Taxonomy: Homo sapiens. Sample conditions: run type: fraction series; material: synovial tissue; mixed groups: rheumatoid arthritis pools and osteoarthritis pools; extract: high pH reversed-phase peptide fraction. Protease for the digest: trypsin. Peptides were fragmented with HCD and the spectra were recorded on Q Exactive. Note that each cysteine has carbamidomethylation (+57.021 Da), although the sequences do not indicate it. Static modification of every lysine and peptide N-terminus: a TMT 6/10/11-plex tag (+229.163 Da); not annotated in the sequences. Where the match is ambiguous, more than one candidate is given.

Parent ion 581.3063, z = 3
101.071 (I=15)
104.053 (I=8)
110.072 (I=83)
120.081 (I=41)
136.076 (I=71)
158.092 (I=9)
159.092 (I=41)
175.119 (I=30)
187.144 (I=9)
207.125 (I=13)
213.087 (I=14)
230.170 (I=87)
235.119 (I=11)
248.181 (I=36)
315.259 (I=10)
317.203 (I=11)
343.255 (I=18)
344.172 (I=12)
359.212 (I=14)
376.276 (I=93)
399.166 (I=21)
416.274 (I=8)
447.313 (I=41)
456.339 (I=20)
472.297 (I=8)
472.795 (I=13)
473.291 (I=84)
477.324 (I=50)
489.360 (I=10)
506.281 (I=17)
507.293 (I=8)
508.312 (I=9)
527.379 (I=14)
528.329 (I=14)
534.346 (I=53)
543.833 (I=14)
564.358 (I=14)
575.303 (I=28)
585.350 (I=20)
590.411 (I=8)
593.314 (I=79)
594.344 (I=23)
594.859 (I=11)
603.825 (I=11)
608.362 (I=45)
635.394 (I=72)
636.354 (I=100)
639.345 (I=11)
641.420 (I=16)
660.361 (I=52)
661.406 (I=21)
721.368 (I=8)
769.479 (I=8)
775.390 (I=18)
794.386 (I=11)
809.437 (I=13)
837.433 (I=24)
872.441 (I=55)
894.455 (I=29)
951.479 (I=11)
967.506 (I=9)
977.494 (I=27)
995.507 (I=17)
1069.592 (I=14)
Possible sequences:
- SVGYPHPDWIWR - 99%
PTMs: only the fixed ones | Calculated mass: 1740.8939 Da | Mass error: +1.8 ppm | Explained intensity: 43% | Cleavages seen: 8 of 11 | From protein: Neuroplastin (NPTN, Q9Y639) | Protein positions: 261-272 | Organism: Homo sapiens
Identified fragments: 175.119 y1, 660.361 y4, 775.390 y5, 872.441 y6, 317.203 b1, 416.274 b2, 473.291 b3, 636.354 b4, 158.092 y1-17, 344.172 y2-17, 608.362 a4, 575.303 precursor-18^3, 399.166 int. PDW, 110.072 imm. H, 136.076 imm. Y, 159.092 imm. W, 230.170 whole tag